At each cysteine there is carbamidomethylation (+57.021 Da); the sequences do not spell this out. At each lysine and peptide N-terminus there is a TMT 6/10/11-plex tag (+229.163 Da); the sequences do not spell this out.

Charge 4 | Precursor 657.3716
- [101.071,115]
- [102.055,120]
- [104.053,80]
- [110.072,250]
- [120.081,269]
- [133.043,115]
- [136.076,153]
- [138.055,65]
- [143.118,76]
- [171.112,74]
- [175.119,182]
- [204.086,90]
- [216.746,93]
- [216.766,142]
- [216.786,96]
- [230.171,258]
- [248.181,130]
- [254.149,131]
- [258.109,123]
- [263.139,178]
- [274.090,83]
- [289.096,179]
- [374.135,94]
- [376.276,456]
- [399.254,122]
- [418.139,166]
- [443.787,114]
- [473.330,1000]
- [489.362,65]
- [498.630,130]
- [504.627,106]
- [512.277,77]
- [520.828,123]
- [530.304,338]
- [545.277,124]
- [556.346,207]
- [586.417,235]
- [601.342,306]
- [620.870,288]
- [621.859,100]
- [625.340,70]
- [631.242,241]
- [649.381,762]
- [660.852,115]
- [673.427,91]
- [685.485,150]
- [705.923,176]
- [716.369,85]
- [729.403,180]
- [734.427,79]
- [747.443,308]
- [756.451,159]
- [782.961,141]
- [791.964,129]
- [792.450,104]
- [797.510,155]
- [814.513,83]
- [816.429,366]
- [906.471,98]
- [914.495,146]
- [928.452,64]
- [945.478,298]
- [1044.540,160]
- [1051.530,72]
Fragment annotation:
mz,ion
175.12,y1 +R
530.30,y5
601.34,y6 +A
729.40,y7 +Q
816.43,y8 +S
945.48,y9 +E
1044.54,y10 +V
443.79,b4++
520.83,b6++ +PG
556.35,b7++ +A
620.87,b8++ +E
649.38,b9++ +G
705.92,b10++ +L
756.45,b11++ +T
791.96,b12++ +A
928.45,y9-NH3
747.44,b11-H2O++
782.96,b12-H2O++
258.11,int GAE
101.07,Q immonium
102.06,E immonium
230.17,whole tag
Rank 1: KDALPGAEGLTAVESQAGNLAR
Conf.: 99%
Alternative assignments: none
Modifications: only the fixed ones
Chemical formula: C107[13C]8H194N30[15N]2O37
Precursor mass error: +3.1 ppm
Cleavages seen: 14 of 21
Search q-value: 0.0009
Organism: Rattus norvegicus
Precursor neutral mass: 2625.457 Da
Stretches of unproven order: K1-L4, P5-G6, G18-A21

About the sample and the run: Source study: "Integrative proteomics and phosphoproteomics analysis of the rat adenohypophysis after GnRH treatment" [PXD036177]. The sample was prepared from Rattus norvegicus. Sample conditions: material: adenohypophysis; multiplexed conditions: negative control and GnRH (gonadorelin) treated. Cleaved with trypsin. How were the spectra acquired? On Q Exactive HF, using HCD.